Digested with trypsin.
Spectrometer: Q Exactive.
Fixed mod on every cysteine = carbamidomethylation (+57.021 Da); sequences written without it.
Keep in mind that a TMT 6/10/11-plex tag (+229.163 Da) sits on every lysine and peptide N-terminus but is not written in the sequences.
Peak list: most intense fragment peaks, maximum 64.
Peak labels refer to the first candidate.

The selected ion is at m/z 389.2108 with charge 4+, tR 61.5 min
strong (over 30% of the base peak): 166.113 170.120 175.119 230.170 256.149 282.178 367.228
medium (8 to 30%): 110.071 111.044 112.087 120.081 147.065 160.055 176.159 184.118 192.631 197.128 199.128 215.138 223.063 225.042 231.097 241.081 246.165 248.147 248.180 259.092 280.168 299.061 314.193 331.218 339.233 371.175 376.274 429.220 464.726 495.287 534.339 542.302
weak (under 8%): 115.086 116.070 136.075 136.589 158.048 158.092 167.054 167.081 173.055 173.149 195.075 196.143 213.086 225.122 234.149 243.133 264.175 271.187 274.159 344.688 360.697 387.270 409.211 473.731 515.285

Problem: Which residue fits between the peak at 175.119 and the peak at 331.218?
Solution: The gap equals 156.099 and corresponds to arginine (R), which has a residue mass of 156.101.

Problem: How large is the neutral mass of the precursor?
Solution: 1552.814 Da, the result of (m/z minus 1.00728) times 4.

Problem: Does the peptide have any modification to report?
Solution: No.

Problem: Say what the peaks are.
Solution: immonium H at 110.071, immonium R-NH3 at 112.087, y1-NH3 at 158.092, y2^2+ at 166.113, y1 at 175.119, b1^2+ at 184.118, intact tag at 230.170, b2^2+ at 248.147, y4^2+ at 280.168, y2-NH3 at 314.193, y2 at 331.218, a1 at 339.233, y5^2+ at 344.688, b4-NH3^2+ at 360.697, b1 at 367.228, y6^2+ at 409.211, y3-NH3 at 429.220, y7-H2O^2+ at 464.726, y7^2+ at 473.731, b2 at 495.287, y4-NH3 at 542.302

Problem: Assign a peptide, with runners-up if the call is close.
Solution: HQIEEELDRR
Confidence: 0.99

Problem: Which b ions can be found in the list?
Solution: b1 and b2.

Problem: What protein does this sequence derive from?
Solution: Huntingtin (HTT, P42858), residues 3101 to 3110.

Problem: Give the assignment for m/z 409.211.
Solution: The peak at m/z 409.211 is the ion y6^2+, which here means the last 6 residues (EELDRR), charge 2+.

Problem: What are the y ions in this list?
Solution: y1, y2, y4, y5, y6 and y7.